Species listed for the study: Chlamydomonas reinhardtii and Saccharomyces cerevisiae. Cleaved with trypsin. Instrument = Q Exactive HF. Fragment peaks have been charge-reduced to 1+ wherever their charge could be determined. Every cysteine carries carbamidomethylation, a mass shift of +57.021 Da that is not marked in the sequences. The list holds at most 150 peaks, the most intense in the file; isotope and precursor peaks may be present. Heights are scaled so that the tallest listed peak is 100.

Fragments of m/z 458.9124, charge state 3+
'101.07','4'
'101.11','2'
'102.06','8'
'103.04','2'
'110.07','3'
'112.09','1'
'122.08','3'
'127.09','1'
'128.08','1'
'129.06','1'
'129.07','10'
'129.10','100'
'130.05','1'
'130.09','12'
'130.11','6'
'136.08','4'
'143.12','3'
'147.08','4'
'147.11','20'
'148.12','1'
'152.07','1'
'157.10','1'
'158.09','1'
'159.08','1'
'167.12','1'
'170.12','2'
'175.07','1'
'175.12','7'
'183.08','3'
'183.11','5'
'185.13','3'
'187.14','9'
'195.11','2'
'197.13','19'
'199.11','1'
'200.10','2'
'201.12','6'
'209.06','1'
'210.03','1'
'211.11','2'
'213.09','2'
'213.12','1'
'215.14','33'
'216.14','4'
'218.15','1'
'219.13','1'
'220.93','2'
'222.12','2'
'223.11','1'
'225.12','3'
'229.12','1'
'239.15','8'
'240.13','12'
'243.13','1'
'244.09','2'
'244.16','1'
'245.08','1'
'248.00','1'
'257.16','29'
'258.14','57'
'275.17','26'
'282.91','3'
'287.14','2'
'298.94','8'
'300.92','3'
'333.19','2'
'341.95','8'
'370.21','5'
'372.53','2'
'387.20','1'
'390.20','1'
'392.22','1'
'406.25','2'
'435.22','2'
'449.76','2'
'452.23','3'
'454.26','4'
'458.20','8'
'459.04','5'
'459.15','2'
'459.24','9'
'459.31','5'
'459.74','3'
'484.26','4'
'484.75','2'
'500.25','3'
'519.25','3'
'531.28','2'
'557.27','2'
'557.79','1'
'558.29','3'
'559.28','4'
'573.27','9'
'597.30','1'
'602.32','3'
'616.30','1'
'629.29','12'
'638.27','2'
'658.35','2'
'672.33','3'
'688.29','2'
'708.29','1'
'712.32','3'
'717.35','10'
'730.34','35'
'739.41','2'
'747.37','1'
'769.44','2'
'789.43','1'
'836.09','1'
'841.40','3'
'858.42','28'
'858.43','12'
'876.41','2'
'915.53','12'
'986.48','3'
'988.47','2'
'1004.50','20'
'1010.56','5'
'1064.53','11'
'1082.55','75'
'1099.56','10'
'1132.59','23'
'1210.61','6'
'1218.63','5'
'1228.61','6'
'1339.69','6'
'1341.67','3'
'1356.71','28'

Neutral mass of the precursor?
Mass (neutral) 1373.715 Da, computed as (m/z − 1.00728) × 3.

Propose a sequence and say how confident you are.
1. EIKTERVEDQK	0.99

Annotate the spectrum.
mz,ion
101.07,Q immonium
101.11,K immonium
102.06,a1
112.09,R-NH3 immonium
129.10,y1-H2O
130.09,y1-NH3
130.11,y1-H2O isotope
147.11,y1
148.12,y1 isotope
215.14,a2
216.14,a2 isotope
225.12,b2-H2O
243.13,b2
257.16,y2-H2O
258.14,y2-NH3
275.17,y2
370.21,b6-H2O++
387.20,int TER
390.20,y3
452.23,y7++
454.26,b4-H2O
484.26,b8-H2O++
484.75,b8-NH3++
500.25,int RVED
519.25,y4
557.79,y9-H2O++
558.29,y9-NH3++
739.41,b6-H2O
986.48,y8-H2O
1004.50,y8
1082.55,b9-H2O
1132.59,y9
1210.61,b10-H2O
1228.61,b10

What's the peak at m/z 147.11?
The ion y1 accounts for m/z 147.11: the last residue (K), charge 1+.

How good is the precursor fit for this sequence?
That is an error of +0.2 ppm, since the calculated m/z is 458.9123.

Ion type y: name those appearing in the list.
y1, y2, y3, y4, y7, y8 and y9.